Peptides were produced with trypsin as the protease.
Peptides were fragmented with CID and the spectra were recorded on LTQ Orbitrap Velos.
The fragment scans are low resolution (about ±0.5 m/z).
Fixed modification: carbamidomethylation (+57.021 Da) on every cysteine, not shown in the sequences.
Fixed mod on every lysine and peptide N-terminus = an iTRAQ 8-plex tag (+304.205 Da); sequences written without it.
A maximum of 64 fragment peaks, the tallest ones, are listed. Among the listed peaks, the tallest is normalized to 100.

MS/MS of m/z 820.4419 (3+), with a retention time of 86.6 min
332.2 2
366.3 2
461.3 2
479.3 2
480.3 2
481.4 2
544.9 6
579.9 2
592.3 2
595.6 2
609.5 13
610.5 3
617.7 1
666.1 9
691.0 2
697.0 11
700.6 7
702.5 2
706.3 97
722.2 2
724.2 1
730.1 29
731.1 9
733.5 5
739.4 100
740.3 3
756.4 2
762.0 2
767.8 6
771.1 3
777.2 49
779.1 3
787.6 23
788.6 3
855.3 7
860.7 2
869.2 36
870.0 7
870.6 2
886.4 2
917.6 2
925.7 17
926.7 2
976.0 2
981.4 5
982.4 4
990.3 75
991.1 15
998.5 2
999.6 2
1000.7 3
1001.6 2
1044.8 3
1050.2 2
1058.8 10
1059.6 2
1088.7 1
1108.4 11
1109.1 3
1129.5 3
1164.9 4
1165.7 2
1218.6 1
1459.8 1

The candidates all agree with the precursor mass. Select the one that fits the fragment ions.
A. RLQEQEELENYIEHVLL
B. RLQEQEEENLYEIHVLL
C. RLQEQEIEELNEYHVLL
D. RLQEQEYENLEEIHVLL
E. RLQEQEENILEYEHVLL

Best fit: A

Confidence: very high, 99%
Peak labels: y8 (1000.7); y9 (1129.5); b5²⁺ (480.3); b6²⁺ (544.9); b7²⁺ (609.5); b8²⁺ (666.1); b9 (1459.8); b9²⁺ (730.1); b10²⁺ (787.6); b11²⁺ (869.2); b12²⁺ (925.7); b13²⁺ (990.3); b14²⁺ (1058.8); b14³⁺ (706.3); b15²⁺ (1108.4); b15³⁺ (739.4); b16²⁺ (1164.9); b16³⁺ (777.2); y8 isotope (1001.6)